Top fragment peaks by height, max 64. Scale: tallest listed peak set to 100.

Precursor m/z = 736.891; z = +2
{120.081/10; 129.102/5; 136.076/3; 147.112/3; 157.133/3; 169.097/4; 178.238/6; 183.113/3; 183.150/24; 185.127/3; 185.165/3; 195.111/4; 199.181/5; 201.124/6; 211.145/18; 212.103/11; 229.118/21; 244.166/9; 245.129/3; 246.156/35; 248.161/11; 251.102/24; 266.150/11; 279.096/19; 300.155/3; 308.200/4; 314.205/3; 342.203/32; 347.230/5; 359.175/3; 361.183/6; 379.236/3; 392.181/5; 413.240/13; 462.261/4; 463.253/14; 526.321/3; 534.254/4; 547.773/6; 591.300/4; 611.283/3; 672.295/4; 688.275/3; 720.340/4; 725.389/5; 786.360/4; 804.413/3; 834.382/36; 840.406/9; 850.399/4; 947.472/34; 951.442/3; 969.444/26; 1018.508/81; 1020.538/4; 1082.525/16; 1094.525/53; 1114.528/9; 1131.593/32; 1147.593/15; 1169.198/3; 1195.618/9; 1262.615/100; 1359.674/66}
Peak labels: y(1) +K (147.112); y(2) +T (248.161); y(3) +V (347.230); y(4) +D (462.261); y(5) +E (591.300); y(6) +E (720.340); y(7) +N (834.382); y(8) +L (947.472); y(9) +A (1018.508); y(10) +L (1131.593); b(2) +LD (229.118); b(3) +I (342.203); b(5) +LA (526.321); y(1)-H2O (129.102); a(2) (201.124); a(3) (314.205); internal DILA (413.240)
Possible peptides:
1) LDILALNEEDVTK (highly likely)
PTMs: none
Calculated mass: 1471.7770 Da
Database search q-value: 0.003
Measured neutral mass: 1471.767 Da
Specificity: one end was not made by the enzyme
Order not fixed by the main ion series: L1-D2

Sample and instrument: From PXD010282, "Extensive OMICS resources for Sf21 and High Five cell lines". The study covers Spodoptera frugiperda and Trichoplusia ni. Sample details: strain: High Five; material: cells; extract: tryptic peptides, high pH reversed-phase prefractionated; method: MaxQuant Andromeda peak list, HCD FTMS. Protease for the digest: trypsin. The peak lists were processed by MaxQuant, which moves fragments of known charge to their 1+ m/z.